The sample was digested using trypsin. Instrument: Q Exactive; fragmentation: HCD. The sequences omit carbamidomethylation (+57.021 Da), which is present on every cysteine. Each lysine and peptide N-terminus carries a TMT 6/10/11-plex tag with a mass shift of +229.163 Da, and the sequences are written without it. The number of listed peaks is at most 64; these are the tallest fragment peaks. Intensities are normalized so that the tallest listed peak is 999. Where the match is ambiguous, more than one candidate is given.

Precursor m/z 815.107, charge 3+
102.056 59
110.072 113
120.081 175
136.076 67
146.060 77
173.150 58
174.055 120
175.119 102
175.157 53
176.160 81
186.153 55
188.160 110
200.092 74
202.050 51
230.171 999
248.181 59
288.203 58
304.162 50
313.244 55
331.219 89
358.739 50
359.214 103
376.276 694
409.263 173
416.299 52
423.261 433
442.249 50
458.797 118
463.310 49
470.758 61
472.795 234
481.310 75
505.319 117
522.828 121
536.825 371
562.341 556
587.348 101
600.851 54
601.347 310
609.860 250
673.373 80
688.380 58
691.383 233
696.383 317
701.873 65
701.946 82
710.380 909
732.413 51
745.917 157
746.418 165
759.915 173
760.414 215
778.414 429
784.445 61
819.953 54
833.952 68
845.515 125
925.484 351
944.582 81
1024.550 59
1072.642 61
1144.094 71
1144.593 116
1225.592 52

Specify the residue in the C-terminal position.
K, lysine.

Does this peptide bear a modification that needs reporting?
Yes. On the peptide: dioxidation on W7.

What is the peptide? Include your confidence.
* EKEVQEW(diox)VFSEGEK, probability 0.90

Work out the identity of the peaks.
376.276 -> y(1) +K | 505.319 -> y(2) +E | 562.341 -> y(3) +G | 691.383 -> y(4) +E | 778.414 -> y(5) +S | 925.484 -> y(6) +F | 1024.550 -> y(7) +V | 359.214 -> b(1) +E | 358.739 -> b(2)^2 +K | 845.515 -> b(3) +E | 423.261 -> b(3)^2 | 944.582 -> b(4) +V | 472.795 -> b(4)^2 | 1072.642 -> b(5) +Q | 536.825 -> b(5)^2 | 601.347 -> b(6)^2 +E | 710.380 -> b(7)^2 +W(diox) | 759.915 -> b(8)^2 +V | 673.373 -> y(4)-H2O | 1225.592 -> y(8)-NH3 | 701.873 -> b(7)-NH3^2 | 331.219 -> a(1) | 102.056 -> imm E | 120.081 -> imm F | 230.171 -> tag ion | 760.414 -> b(8)^2+i

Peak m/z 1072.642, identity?
m/z 1072.642, ion b(5), the first 5 residues (EKEVQ), charge 1+.

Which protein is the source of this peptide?
Cardiomyopathy-associated protein 5 (Cmya5, Q70KF4), residues 2321 to 2334.

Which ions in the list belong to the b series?
b1, b2, b3, b4, b5, b6, b7 and b8.